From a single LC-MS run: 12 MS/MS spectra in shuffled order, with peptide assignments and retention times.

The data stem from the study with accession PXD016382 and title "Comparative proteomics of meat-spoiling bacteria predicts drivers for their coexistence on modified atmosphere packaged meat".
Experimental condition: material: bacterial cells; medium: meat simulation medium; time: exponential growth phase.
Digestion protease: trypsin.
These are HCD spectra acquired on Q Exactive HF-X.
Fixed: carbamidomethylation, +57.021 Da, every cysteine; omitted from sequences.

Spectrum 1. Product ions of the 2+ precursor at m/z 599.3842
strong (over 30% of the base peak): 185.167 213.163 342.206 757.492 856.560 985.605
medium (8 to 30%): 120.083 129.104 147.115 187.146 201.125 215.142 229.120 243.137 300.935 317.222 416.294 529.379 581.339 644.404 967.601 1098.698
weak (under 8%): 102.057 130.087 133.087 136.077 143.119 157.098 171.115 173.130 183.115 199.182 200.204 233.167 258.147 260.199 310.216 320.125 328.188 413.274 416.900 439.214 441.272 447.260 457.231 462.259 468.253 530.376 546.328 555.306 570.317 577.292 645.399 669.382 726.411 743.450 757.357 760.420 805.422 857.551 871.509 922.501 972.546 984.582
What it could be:
  VLEVLDLVGLK	99%
Peak annotations: 102.057 = immonium E, 129.104 = y1-H2O, 130.087 = y1-NH3, 143.119 = int GL-CO, 147.115 = y1, 157.098 = int VG, 171.115 = int GL, 185.167 = a2, 201.125 = int EV-CO, 213.163 = b2, 215.142 = int LE-CO, 229.120 = int EV, 243.137 = int LE, 260.199 = y2, 317.222 = y3, 342.206 = b3, 416.294 = y4, 441.272 = b4, 529.379 = y5, 644.404 = y6, 669.382 = b6, 757.492 = y7, 856.560 = y8, 967.601 = y9-H2O, 985.605 = y9, 1098.698 = y10
Retention time: 64.7 min

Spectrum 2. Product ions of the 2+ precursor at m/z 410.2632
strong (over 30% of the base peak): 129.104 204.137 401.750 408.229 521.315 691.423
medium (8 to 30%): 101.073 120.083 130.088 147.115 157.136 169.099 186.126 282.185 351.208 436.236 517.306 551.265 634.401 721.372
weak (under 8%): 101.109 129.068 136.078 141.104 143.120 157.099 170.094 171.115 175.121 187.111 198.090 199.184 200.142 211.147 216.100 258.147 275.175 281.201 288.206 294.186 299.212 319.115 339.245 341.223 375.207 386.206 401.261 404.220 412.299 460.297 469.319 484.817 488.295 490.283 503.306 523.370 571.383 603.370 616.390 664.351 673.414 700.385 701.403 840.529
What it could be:
  KGILGFGK	99%
Peak annotations: 101.109 = a1, 120.083 = immonium F, 129.104 = y1-H2O, 130.088 = y1-NH3, 143.120 = int GI-CO, 147.115 = y1, 169.099 = b2-NH3, 171.115 = int GI, 186.126 = b2, 187.111 = y2-NH3, 204.137 = y2, 281.201 = b3-H2O, 282.185 = b3-NH3, 299.212 = b3, 341.223 = int GILG, 351.208 = y3, 375.207 = int LGFG, 401.261 = precursor-H2O^2, 401.750 = precursor-NH3^2, 408.229 = y4, 412.299 = b4, 469.319 = b5, 521.315 = y5, 616.390 = b6, 634.401 = y6, 673.414 = b7, 691.423 = y7
Retention time: 41.5 min

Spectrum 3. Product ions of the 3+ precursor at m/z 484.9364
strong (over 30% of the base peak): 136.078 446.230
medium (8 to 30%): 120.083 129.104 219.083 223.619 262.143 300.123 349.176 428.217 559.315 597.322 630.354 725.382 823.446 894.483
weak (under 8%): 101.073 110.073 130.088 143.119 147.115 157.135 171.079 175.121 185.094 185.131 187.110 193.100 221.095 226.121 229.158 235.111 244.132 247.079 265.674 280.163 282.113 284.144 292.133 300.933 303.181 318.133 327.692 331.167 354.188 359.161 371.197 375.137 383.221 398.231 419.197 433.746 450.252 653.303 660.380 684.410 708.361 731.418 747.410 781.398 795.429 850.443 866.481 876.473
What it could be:
  LKDVFGYAIPSDK	99%
Peak annotations: 120.083 = immonium F, 129.104 = y1-H2O, 130.088 = y1-NH3, 136.078 = immonium Y, 147.115 = y1, 157.135 = int AI-CO, 185.094 = int PS, 185.131 = int AI, 193.100 = int GY-CO, 221.095 = int GY, 223.619 = y4^2, 235.111 = int YA, 244.132 = y2-H2O, 262.143 = y2, 280.163 = y5^2, 282.113 = int PSD-H2O, 292.133 = int GYA, 300.123 = int PSD, 331.167 = y3-H2O, 349.176 = y3, 419.197 = int DVFG, 428.217 = y4-H2O, 446.230 = y4, 559.315 = y5, 630.354 = y6, 660.380 = b6, 823.446 = b7, 850.443 = y8, 876.473 = b8-H2O, 894.483 = b8
Retention time: 47.7 min

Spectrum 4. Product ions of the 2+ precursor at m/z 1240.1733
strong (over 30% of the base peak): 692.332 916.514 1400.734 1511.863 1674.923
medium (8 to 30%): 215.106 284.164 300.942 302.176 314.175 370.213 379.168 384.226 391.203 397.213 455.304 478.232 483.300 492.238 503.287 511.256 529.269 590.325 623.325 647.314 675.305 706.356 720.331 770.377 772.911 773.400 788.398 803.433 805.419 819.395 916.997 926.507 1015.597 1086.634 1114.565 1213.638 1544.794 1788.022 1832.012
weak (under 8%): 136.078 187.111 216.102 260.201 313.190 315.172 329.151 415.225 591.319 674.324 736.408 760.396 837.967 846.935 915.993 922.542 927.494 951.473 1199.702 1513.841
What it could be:
  DVVTNYIYPNTLAVLNVSGADLK	99%
Peak annotations: 136.078 = immonium Y, 187.111 = a2, 215.106 = b2, 216.102 = int TN, 260.201 = y2, 314.175 = b3, 315.172 = int VTN, 379.168 = int TNY, 391.203 = int NYI, 397.213 = b4-H2O, 415.225 = b4, 478.232 = int VTNY, 503.287 = y5, 511.256 = b5-H2O, 529.269 = b5, 590.325 = y6, 674.324 = b6-H2O, 675.305 = b6-NH3, 692.332 = b6, 788.398 = b7-NH3, 803.433 = y8, 805.419 = b7, 837.967 = y16^2, 916.514 = y9, 951.473 = b8-NH3, 1015.597 = y10, 1086.634 = y11, 1199.702 = y12, 1511.863 = y15, 1674.923 = y16, 1788.022 = y17
Retention time: 64.5 min

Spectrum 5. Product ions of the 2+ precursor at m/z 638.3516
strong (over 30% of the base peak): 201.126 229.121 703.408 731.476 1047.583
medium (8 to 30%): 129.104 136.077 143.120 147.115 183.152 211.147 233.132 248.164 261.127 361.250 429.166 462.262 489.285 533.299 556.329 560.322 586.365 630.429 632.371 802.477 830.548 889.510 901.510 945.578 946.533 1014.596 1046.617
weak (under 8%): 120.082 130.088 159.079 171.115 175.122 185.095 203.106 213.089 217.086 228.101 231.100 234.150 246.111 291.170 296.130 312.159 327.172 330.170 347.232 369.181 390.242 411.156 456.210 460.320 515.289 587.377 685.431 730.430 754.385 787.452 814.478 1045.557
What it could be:
  DITGSVAVADLSK	99%
Peak annotations: 129.104 = y1-H2O, 130.088 = y1-NH3, 143.120 = int VA-CO, 147.115 = y1, 159.079 = int TG, 171.115 = int VA, 201.126 = a2, 228.101 = int TGS-H2O, 229.121 = b2, 234.150 = y2, 246.111 = int TGS, 312.159 = b3-H2O, 330.170 = b3, 347.232 = y3, 369.181 = b4-H2O, 456.210 = b5-H2O, 462.262 = y4, 515.289 = y5-H2O, 533.299 = y5, 632.371 = y6, 703.408 = y7, 802.477 = y8, 889.510 = y9, 946.533 = y10, 1047.583 = y11
Retention time: 46.8 min

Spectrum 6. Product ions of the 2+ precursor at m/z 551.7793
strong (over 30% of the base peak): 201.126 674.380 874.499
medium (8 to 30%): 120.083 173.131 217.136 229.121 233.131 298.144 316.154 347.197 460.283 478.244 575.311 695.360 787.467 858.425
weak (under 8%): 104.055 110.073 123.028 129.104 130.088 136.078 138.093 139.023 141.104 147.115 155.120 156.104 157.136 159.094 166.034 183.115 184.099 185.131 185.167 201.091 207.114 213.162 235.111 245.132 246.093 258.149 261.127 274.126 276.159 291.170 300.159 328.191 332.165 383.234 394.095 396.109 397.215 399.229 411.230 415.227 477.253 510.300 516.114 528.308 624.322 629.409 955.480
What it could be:
  FPYAFWGSK	99%
Peak annotations: 120.083 = immonium F, 129.104 = y1-H2O, 130.088 = y1-NH3, 136.078 = immonium Y, 147.115 = y1, 159.094 = immonium W, 217.136 = a2, 245.132 = b2, 291.170 = y3, 332.165 = int PYA, 477.253 = y4, 478.244 = y8^2, 624.322 = y5, 695.360 = y6, 858.425 = y7, 955.480 = y8
Probably mixed in: DLSIVDLAEK (2+), giving 229.121 = b2, 276.159 = y2, 316.154 = b3, 347.197 = y3, 460.283 = y4, 528.308 = b5, 575.311 = y5, 674.380 = y6, 787.467 = y7, 874.499 = y8
Retention time: 54.3 min

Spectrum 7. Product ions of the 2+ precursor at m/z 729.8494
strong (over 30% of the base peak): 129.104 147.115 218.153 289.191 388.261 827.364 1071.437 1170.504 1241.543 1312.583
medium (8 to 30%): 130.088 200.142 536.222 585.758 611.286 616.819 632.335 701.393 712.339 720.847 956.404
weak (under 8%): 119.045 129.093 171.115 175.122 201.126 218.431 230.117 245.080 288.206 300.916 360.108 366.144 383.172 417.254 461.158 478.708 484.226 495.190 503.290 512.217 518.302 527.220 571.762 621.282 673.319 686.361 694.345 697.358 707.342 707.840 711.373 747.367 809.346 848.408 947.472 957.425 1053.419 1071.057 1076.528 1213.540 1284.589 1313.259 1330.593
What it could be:
  [-17.0265]-QDREVTDEDVAAK	99%
Peak annotations: 129.104 = y1-H2O, 130.088 = y1-NH3, 147.115 = y1, 171.115 = int VA, 200.142 = y2-H2O, 201.126 = y2-NH3, 218.153 = y2, 245.080 = int DE, 289.191 = y3, 360.108 = int DED, 366.144 = b3-NH3, 383.172 = b3, 388.261 = y4, 461.158 = int TDED, 478.708 = b8^2, 484.226 = a4, 495.190 = b4-NH3, 503.290 = y5, 512.217 = b4, 527.220 = b9-H2O^2, 536.222 = b9^2, 585.758 = b10^2, 611.286 = b5, 616.819 = y11^2, 621.282 = b11^2, 632.335 = y6, 712.339 = b6, 720.847 = precursor-H2O^2, 747.367 = y7, 809.346 = b7-H2O, 827.364 = b7, 848.408 = y8, 956.404 = b8, 1053.419 = b9-H2O, 1071.437 = b9, 1076.528 = y10, 1170.504 = b10, 1241.543 = b11, 1284.589 = a12, 1312.583 = b12
Retention time: 30.9 min

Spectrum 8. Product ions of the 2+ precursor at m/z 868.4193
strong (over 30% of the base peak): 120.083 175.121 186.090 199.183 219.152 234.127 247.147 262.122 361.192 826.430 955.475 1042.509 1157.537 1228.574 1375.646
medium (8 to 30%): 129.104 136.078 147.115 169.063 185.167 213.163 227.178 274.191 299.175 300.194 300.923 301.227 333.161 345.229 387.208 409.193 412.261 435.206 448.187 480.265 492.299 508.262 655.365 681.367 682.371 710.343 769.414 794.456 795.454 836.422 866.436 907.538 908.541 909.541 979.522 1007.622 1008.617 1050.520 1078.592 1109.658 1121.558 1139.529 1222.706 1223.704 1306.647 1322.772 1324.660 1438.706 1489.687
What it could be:
  VFNFADSEGNYFAVR	99%
Peak annotations: 120.083 = immonium F, 136.078 = immonium Y, 175.121 = y1, 219.152 = a2, 234.127 = int FN-CO, 247.147 = b2, 262.122 = int FN, 274.191 = y2, 333.161 = int NFA, 345.229 = y3, 361.192 = b3, 409.193 = int FNF, 448.187 = int NFAD, 480.265 = a4, 492.299 = y4, 508.262 = b4, 655.365 = y5, 769.414 = y6, 826.430 = y7, 955.475 = y8, 1042.509 = y9, 1139.529 = y10-H2O, 1157.537 = y10, 1228.574 = y11, 1375.646 = y12, 1489.687 = y13
Probably mixed in: VLSMGQADVDAFENLK (2+), giving 147.115 = y1, 213.163 = b2, 300.194 = b3, 836.422 = y7, 1050.520 = y9, 1121.558 = y10, 1306.647 = y12
Retention time: 55.2 min

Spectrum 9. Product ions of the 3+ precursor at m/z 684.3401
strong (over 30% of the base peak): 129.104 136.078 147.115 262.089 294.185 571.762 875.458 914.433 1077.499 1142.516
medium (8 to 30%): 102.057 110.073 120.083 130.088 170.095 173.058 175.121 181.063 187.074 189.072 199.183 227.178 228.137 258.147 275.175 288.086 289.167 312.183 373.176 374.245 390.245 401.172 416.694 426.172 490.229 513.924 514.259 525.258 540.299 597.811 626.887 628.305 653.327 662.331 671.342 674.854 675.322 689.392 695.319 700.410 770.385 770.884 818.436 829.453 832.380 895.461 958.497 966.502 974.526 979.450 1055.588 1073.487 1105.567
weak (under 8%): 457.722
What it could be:
  AKEAEAAGADYVGESDLVQK	90%
Peak annotations: 102.057 = immonium E, 129.104 = y1-H2O, 130.088 = y1-NH3, 136.078 = immonium Y, 147.115 = y1, 258.147 = y2-NH3, 275.175 = y2, 373.176 = int VGES, 374.245 = y3, 401.172 = int EAEA, 457.722 = b10^2, 662.331 = y12^2, 671.342 = b7, 689.392 = y6, 818.436 = y7, 875.458 = y8, 914.433 = b10, 974.526 = y9, 1077.499 = b11
Probably mixed in: IIYFHNYENR (2+), giving 175.121 = y1, 227.178 = b2, 289.167 = y2, 390.245 = b3, 695.319 = y5, 832.380 = y6, 979.450 = y7, 1142.516 = y8
Retention time: 38.8 min

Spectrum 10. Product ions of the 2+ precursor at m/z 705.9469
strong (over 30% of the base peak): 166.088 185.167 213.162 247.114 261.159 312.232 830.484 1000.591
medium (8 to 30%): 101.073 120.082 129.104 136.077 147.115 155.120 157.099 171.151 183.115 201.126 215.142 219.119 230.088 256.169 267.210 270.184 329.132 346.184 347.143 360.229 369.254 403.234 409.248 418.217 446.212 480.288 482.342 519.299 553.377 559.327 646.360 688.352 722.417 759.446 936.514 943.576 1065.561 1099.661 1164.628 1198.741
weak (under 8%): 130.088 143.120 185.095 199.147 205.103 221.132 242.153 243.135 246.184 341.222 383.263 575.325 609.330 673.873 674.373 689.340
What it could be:
  VLVVGLALSGVNAAK	99%
Peak annotations: 129.104 = y1-H2O, 130.088 = y1-NH3, 147.115 = y1, 185.167 = a2, 201.126 = y2-NH3, 213.162 = b2, 242.153 = int GLA, 256.169 = int VVG, 270.184 = int VGL, 312.232 = b3, 341.222 = int VGLA, 369.254 = int LVVG, 403.234 = y4, 559.327 = y6, 646.360 = y7, 759.446 = y8, 830.484 = y9, 943.576 = y10, 1000.591 = y11, 1099.661 = y12, 1198.741 = y13
Probably mixed in: VM[+15.9949]VEDVLEAYVK (2+), giving 246.184 = y2, 247.114 = b2, 346.184 = b3, 409.248 = y3, 480.288 = y4, 609.330 = y5, 722.417 = y6, 936.514 = y8, 1065.561 = y9, 1164.628 = y10
Retention time: 56.7 min

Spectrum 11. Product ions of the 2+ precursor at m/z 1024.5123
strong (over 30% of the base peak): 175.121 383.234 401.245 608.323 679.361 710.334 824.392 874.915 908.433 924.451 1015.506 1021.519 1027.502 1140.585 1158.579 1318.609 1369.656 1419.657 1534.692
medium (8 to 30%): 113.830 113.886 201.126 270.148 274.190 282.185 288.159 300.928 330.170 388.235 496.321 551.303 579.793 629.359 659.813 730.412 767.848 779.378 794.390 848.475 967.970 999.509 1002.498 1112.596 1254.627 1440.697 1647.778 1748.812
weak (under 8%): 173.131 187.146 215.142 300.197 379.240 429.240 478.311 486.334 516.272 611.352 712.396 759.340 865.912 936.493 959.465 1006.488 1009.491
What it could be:
  LSVTLDTCHINDAGYNVR	99%
Peak annotations: 173.131 = a2, 175.121 = y1, 187.146 = int TL-CO, 201.126 = b2, 215.142 = int TL, 270.148 = int SVT-H2O, 274.190 = y2, 282.185 = b3-H2O, 288.159 = int SVT, 300.197 = b3, 330.170 = int TLD, 383.234 = b4-H2O, 388.235 = y3, 401.245 = b4, 429.240 = int VTLD, 496.321 = b5-H2O, 551.303 = y4, 579.793 = y10^2, 608.323 = y5, 611.352 = b6-H2O, 629.359 = b6, 659.813 = y11^2, 679.361 = y6, 710.334 = y12^2, 712.396 = b7-H2O, 730.412 = b7, 759.340 = y13-NH3^2, 767.848 = y13^2, 794.390 = y7, 824.392 = y14^2, 865.912 = y15-H2O^2, 874.915 = y15^2, 908.433 = y8, 924.451 = y16^2, 967.970 = y17^2, 999.509 = a9, 1009.491 = b9-H2O, 1015.506 = precursor-H2O^2, 1021.519 = y9, 1027.502 = b9, 1112.596 = a10, 1140.585 = b10, 1158.579 = y10, 1254.627 = b11, 1318.609 = y11, 1369.656 = b12, 1419.657 = y12, 1440.697 = b13, 1534.692 = y13, 1647.778 = y14, 1748.812 = y15
Retention time: 45.4 min

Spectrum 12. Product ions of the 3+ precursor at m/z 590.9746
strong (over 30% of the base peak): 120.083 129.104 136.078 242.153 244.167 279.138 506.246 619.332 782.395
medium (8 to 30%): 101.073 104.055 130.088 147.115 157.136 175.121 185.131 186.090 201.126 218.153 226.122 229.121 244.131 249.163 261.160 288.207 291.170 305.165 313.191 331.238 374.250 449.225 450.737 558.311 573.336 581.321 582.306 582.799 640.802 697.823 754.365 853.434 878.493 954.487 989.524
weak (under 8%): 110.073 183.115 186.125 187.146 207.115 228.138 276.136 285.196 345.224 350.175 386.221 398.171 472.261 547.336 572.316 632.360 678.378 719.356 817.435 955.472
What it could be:
  LDKFQGQTAYLGGMNK	99%
Peak annotations: 101.073 = immonium Q, 104.055 = immonium M, 120.083 = immonium F, 129.104 = y1-H2O, 130.088 = y1-NH3, 136.078 = immonium Y, 147.115 = y1, 201.126 = a2, 228.138 = int LGG, 229.121 = b2, 244.131 = y2-NH3, 261.160 = y2, 449.225 = y4, 450.737 = b8-H2O^2, 506.246 = y5, 619.332 = y6, 782.395 = y7, 817.435 = b7, 853.434 = y8, 954.487 = y9, 989.524 = b9
Retention time: 40.6 min